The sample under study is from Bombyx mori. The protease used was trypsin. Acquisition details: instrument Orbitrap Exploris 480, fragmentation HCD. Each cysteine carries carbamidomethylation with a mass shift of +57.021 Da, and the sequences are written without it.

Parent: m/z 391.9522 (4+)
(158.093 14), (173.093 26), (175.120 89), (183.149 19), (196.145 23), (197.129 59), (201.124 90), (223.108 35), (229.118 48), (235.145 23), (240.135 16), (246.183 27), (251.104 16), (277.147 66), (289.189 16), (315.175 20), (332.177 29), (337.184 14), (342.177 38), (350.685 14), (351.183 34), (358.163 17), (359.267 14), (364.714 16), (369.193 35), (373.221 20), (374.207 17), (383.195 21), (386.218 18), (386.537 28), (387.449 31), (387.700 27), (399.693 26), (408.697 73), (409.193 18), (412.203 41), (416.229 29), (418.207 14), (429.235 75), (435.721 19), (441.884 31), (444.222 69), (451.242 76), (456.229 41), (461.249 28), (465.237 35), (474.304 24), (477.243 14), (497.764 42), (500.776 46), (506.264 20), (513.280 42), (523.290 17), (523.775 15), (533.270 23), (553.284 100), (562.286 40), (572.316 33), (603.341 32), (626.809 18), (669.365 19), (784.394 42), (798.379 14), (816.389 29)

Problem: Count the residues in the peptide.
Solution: Length: 13 residues.

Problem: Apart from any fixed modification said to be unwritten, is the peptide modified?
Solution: No modifications to list.

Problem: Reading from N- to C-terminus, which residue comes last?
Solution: Arginine, symbol R.

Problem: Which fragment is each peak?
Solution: 158.093 y1-NH3, 175.120 y1, 332.177 y8 3+, 364.714 y6 2+, 373.221 y3, 387.449 parent-H2O 4+, 387.700 parent-NH3 4+, 418.207 y10 3+, 429.235 y7 2+, 441.884 y11 3+, 497.764 y8 2+, 553.284 y9-H2O 2+, 562.286 y9 2+, 626.809 y10 2+

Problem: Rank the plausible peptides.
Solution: QLAEEHEQARPTR
Match confidence: very strong
Runners-up: none found

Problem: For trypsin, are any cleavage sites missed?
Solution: No site was missed.